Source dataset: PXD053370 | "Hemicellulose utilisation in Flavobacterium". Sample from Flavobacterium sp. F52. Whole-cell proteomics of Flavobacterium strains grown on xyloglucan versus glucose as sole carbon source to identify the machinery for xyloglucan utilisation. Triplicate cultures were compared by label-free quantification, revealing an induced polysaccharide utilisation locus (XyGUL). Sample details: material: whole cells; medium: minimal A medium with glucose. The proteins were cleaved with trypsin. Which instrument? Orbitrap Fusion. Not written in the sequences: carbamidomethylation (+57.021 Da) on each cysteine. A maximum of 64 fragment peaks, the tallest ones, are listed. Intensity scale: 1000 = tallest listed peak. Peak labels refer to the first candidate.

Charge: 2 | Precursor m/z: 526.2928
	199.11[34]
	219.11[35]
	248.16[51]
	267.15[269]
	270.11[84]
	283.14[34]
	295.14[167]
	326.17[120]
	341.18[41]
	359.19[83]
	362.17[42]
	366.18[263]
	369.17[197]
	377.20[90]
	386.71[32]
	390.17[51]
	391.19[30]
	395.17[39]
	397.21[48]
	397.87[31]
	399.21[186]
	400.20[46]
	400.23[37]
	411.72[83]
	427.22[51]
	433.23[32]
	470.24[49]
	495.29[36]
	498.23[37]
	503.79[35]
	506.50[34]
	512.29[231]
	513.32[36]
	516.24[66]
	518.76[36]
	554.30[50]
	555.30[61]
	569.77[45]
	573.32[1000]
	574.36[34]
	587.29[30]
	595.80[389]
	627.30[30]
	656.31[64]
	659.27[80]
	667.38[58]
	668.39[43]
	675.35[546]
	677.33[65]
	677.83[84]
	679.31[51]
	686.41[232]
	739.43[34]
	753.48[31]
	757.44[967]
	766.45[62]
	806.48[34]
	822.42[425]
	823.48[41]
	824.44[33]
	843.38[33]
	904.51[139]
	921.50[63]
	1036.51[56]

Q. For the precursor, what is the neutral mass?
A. (m/z − 1.00728) × 2 = 1050.571 Da.

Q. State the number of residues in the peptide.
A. Length: 9 residues.

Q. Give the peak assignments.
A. 248.16 = y2 +TK, 377.20 = y3 +E, 573.32 = y5 +PV, 686.41 = y6 +L, 757.44 = y7 +A, 904.51 = y8 +F, 295.14 = b2 +FF, 366.18 = b3 +A, 359.19 = y3-H2O, 668.39 = y6-H2O, 739.43 = y7-H2O, 267.15 = a2, 219.11 = int. FA, 326.17 = int. PVE

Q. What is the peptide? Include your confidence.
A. FFALPVETK (very high, 99%)

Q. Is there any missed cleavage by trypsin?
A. There are none.

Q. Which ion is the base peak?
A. The ion y5 gives the peak at m/z 573.32; it corresponds to the last 5 residues (PVETK), charge 1+.